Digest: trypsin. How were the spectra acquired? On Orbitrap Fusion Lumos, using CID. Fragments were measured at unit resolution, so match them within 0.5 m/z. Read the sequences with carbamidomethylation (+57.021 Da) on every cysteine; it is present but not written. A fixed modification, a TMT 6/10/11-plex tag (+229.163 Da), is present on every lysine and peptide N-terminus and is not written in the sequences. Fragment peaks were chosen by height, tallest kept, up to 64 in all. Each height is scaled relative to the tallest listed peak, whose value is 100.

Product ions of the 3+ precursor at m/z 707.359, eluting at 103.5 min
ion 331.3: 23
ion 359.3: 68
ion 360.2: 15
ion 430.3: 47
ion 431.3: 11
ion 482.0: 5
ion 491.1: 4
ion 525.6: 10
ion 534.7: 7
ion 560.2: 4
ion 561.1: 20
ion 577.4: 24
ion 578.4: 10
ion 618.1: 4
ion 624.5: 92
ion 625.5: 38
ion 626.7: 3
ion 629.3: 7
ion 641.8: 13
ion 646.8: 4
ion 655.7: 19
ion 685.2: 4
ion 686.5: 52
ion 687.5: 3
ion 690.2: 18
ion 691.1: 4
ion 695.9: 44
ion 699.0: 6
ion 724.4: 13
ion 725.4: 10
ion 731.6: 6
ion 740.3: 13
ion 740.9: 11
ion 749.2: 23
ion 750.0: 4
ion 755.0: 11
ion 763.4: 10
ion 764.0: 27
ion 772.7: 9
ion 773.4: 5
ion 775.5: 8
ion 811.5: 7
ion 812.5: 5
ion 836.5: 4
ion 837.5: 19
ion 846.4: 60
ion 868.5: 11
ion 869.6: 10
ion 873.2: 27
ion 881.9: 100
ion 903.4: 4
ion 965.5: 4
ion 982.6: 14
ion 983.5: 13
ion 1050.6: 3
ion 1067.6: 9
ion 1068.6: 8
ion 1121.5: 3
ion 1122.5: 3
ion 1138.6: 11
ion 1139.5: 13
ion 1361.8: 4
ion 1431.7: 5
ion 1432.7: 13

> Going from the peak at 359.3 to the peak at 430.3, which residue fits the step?
The spacing comes out at 71.0. That corresponds to alanine (A), residue mass 71.0.

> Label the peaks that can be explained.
{"y3": 359.3, "y4": 430.3, "y5": 577.4, "y6": 724.4, "y7": 811.5, "y8": 868.5, "y9": 982.6, "y15++": 749.2, "b1": 331.3, "b4": 624.5, "b6": 836.5, "b9": 1067.6, "b10": 1138.6, "b12++": 655.7, "b13++": 699.0, "b14++": 772.7, "y9-NH3": 965.5, "b10-H2O++": 561.1, "b11-H2O++": 618.1, "b13-H2O++": 690.2, "b14-H2O++": 763.4, "y3 iso1": 360.2, "y4 iso1": 431.3, "y5 iso1": 578.4, "b4 iso1": 625.5}

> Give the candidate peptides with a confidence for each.
  TPPVPDSGSANGSFFAPSR	0.99

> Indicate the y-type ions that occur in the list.
y3, y4, y5, y6, y7, y8, y9 and y15.